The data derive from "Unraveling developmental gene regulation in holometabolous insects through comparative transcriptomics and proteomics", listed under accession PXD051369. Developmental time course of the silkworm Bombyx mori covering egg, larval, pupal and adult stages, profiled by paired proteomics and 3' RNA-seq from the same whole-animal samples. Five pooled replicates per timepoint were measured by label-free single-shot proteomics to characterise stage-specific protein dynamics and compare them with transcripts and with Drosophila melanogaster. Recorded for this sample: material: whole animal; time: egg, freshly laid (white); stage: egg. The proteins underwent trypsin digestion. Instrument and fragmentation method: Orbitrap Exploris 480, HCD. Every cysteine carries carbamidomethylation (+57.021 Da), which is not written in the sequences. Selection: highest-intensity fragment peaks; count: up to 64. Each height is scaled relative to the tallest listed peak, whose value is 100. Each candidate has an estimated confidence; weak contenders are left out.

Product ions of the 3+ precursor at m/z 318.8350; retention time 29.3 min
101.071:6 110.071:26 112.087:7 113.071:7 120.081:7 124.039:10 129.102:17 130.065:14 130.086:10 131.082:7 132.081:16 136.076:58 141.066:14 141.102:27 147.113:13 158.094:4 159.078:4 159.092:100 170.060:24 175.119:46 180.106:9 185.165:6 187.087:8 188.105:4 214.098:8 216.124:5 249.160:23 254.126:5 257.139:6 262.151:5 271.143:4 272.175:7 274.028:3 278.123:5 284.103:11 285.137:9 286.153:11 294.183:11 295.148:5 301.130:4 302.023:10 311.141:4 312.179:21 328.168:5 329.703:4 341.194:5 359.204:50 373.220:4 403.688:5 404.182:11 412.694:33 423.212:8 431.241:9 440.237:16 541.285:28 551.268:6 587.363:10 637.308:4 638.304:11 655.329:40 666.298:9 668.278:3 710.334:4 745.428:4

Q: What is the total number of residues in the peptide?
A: Residue count: 7.

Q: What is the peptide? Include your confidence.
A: LWNTQHR (prob. 0.98)

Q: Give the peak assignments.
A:
* 175.119 = y_1
* 312.179 = y_2
* 440.237 = y_3
* 541.285 = y_4
* 271.143 = y_4 2+
* 655.329 = y_5
* 328.168 = y_5 2+
* 158.094 = y_1-NH3
* 423.212 = y_3-NH3
* 638.304 = y_5-NH3
* 412.694 = y_6-NH3 2+
* 272.175 = a_2
* 301.130 = internal WN
* 101.071 = imm Q
* 110.071 = imm H
* 112.087 = imm R-NH3
* 159.092 = imm W

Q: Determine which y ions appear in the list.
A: y1, y2, y3, y4 and y5.